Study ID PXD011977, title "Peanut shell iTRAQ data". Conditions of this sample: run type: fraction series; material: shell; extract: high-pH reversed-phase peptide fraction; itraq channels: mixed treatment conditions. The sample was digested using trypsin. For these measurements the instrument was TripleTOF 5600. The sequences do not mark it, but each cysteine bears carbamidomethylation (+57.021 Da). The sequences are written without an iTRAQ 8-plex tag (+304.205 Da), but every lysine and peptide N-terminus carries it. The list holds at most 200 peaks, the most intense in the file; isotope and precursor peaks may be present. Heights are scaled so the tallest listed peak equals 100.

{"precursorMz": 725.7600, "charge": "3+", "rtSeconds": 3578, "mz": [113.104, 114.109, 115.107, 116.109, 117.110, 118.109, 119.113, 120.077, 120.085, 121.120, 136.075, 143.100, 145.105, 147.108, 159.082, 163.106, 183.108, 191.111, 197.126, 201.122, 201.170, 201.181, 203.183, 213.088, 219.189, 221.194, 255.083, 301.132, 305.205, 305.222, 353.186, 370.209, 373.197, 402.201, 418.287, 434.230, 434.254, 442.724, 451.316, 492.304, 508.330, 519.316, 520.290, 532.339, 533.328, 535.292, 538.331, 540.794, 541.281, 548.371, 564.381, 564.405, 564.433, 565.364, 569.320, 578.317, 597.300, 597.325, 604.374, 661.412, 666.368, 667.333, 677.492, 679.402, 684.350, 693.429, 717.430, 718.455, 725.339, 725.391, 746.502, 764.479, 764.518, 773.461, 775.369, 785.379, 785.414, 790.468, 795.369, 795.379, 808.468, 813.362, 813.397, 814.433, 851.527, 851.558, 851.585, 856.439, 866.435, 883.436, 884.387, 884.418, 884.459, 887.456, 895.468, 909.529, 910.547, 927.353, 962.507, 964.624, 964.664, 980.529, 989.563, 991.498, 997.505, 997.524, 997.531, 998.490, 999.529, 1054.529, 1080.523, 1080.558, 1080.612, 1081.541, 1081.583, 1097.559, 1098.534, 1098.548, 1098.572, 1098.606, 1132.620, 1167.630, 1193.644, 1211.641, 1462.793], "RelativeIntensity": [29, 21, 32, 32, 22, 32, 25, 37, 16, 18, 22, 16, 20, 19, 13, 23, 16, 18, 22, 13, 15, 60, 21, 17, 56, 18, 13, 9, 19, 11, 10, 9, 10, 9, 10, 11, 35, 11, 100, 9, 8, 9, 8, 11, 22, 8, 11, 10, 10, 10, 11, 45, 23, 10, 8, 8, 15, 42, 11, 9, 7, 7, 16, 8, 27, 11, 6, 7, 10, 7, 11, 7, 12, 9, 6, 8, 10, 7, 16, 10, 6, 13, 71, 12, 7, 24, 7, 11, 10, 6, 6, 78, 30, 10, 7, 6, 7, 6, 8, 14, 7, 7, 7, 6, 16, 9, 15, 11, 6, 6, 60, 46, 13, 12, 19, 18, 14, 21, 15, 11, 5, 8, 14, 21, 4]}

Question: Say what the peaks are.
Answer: 451.316 is y1 +K | 564.405 is y2 +I | 677.492 is y3 +L | 764.518 is y4 +S | 851.558 is y5 +S | 964.624 is y6 +L | 434.254 is b1 +E | 597.325 is b2 +Y | 684.350 is b3 +S | 813.397 is b4 +E | 884.418 is b5 +A | 997.505 is b6 +L | 1098.548 is b7 +T | 1211.641 is b8 +L | 746.502 is y4-H2O | 795.379 is b4-H2O | 866.435 is b5-H2O | 1080.558 is b7-H2O | 1193.644 is b8-H2O | 569.320 is a2 | 856.439 is a5 | 136.075 is immonium Y | 113.104 is reporter | 114.109 is reporter | 115.107 is reporter | 116.109 is reporter | 117.110 is reporter | 118.109 is reporter | 119.113 is reporter | 121.120 is reporter

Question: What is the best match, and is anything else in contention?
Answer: EYSEALTLLSSLIK
Reliability: confident, 99%
Other possibilities: nothing close

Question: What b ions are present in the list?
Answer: b1, b2, b3, b4, b5, b6, b7 and b8.

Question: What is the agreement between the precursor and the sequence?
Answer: Since the calculated m/z is 725.7626, the error works out to -3.6 ppm.

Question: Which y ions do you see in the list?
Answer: y1, y2, y3, y4, y5 and y6.

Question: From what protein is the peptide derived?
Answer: PCI domain-containing protein (Ahy_A10g048042, A0A445B439), residues 216 to 229 (shared; other genes: 1).